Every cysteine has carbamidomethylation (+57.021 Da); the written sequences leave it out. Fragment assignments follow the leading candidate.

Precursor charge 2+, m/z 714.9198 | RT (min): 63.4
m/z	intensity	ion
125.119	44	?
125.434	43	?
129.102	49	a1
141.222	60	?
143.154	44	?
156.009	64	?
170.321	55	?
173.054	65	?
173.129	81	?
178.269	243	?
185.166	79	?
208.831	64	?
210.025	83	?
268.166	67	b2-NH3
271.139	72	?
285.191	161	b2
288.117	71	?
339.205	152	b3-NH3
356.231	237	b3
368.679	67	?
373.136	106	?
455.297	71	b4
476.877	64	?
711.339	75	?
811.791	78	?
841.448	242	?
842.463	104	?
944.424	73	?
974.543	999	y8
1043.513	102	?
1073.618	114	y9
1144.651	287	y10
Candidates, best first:
* (carb)-IKAVPQLQGYLR (25%)
* IK(carb)AVPQLQGYLR (10%)
* something unlisted (65%)

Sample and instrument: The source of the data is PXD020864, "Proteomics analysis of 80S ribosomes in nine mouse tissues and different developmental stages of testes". Origin (species): Mus musculus. Sample details: material: brain; time: adult; extract: 80S ribosome (monosome) proteins. Enzymatic digestion was performed using trypsin. Spectra from Orbitrap Fusion Lumos, fragmentation method HCD.